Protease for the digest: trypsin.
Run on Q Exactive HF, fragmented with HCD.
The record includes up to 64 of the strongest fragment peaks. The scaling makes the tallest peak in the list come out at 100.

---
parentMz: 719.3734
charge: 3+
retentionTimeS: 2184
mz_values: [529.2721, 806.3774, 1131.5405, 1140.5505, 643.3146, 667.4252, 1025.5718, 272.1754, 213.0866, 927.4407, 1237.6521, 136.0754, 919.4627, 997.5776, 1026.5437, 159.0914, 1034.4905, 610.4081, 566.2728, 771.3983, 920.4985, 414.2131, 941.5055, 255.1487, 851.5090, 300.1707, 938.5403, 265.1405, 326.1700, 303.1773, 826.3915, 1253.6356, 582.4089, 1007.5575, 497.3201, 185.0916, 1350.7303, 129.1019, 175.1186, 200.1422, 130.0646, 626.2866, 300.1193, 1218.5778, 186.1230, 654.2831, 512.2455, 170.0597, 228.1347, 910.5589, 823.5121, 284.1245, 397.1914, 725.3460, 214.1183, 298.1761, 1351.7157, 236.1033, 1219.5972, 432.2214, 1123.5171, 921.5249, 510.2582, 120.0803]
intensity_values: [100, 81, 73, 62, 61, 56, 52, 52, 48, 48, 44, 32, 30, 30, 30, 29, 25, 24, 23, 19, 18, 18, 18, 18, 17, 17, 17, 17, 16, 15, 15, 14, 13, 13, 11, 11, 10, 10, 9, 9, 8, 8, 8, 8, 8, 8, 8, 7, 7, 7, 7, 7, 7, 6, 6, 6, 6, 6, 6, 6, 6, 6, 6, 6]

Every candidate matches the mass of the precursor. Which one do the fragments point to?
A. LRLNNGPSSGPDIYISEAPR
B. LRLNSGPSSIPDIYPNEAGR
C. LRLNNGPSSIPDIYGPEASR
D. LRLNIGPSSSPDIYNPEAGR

Choose D, LRLNIGPSSSPDIYNPEAGR.

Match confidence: 0.99
Assignments:
529.27	y5
806.38	y7
1131.54	y10
643.31	y6
667.43	b6
1025.57	b10
213.09	int. PD
1237.65	b12
136.08	imm. Y
919.46	y8
997.58	a10
1034.49	y9
610.41	b5
566.27	y10²⁺
414.21	y4-H2O
851.51	b8
938.54	b9
265.14	y5²⁺
326.17	int. PDI
303.18	y3
582.41	a5
1007.56	b10-H2O
497.32	b4
185.09	int. PS
1350.73	b13
175.12	y1
626.29	y6-NH3
300.12	int. SPD
1218.58	y11
512.25	y5-NH3
228.13	int. LN
823.51	a8
432.22	y4